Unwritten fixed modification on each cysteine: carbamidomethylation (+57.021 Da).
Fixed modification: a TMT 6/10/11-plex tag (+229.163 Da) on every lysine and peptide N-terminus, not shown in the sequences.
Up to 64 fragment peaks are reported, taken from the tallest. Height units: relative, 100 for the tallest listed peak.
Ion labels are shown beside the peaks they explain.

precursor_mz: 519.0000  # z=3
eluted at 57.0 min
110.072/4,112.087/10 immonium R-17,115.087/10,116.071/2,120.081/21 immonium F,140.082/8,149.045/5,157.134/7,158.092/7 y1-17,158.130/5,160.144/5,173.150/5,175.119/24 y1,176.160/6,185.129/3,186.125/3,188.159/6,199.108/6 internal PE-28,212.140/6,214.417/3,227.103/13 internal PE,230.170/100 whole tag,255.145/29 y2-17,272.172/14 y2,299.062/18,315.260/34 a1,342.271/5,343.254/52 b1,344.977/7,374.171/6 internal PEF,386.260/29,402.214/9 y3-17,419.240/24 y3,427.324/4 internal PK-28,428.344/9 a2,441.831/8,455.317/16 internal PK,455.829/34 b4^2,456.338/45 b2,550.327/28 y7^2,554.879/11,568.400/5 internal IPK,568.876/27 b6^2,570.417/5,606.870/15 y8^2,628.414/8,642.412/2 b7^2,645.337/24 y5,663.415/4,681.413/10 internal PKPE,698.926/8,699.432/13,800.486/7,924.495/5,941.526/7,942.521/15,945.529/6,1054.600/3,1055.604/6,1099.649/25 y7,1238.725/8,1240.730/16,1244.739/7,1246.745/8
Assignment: IIPKPEFPR
How sure: 99%
Other candidates: none in contention
Elemental formula: C69[13C]8H125N15[15N]2O16 | Calculated monoisotopic mass: 1553.9699 Da | Mass error: +5.3 ppm | Share of listed intensity explained: 68% | Protein's organism: Mus musculus | Neutral mass: 1553.978 Da | Residues the ladder does not order: P3-K4, P5-E6

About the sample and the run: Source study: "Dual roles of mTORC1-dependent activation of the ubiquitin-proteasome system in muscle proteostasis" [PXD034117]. organism=Mus musculus. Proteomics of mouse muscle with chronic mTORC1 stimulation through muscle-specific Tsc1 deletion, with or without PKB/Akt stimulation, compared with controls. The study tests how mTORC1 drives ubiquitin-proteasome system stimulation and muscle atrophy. Recorded for this sample: material: skeletal muscle. Proteolysis: trypsin. Mass spectrometer used: Q Exactive HF.